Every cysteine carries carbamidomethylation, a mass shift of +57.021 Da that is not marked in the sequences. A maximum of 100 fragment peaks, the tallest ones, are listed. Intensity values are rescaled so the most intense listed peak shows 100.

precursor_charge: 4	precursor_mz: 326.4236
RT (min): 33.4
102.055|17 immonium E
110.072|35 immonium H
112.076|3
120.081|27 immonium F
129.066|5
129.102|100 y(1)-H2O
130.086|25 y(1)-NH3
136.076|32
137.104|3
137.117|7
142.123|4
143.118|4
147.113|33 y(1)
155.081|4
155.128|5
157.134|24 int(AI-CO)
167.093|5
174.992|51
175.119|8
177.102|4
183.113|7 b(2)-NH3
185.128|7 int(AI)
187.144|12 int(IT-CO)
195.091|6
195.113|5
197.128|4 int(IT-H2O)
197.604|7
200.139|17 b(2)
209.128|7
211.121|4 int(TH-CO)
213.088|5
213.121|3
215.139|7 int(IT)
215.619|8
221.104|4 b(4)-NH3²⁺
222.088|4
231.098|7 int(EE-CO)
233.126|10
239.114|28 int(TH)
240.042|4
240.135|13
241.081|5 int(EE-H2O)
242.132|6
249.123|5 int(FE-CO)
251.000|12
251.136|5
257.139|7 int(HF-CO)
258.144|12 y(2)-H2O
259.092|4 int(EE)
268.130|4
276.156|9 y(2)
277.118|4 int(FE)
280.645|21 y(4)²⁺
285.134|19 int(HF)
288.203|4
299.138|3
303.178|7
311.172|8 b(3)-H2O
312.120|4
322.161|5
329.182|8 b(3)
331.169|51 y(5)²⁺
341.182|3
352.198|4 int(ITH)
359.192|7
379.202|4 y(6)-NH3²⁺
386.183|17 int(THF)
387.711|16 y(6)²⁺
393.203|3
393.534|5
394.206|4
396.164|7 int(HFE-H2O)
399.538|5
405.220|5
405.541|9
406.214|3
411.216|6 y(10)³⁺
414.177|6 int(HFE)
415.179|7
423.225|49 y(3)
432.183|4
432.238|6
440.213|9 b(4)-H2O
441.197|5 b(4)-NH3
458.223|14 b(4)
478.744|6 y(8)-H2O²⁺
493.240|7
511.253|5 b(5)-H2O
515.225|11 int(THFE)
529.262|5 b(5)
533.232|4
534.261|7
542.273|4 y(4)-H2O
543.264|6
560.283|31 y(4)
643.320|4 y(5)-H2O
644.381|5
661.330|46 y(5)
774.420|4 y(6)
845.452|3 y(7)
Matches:
  AKEEAITHFEK	0.99
Formula: C58H91N15O19 | Precursor error: +2.9 ppm | Share of listed intensity explained: 69% | Backbone bonds with an ion: 10 of 10 | Protein: E3 ubiquitin-protein ligase TRIM36 (TRIM36, Q9NQ86) | Location: 295-305 | Taxon: Homo sapiens | Neutral mass: 1301.665 Da | Order taken from the database: none

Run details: The sample comes from Homo sapiens. Experimental condition: material: prostate tissue, FFPE radical prostatectomy; extract: whole cell protein extract, FASP digest; method: super-SILAC spike-in, SAX fractionation, Q Exactive. Peptides were generated by digestion with trypsin. Which fragmentation method? HCD.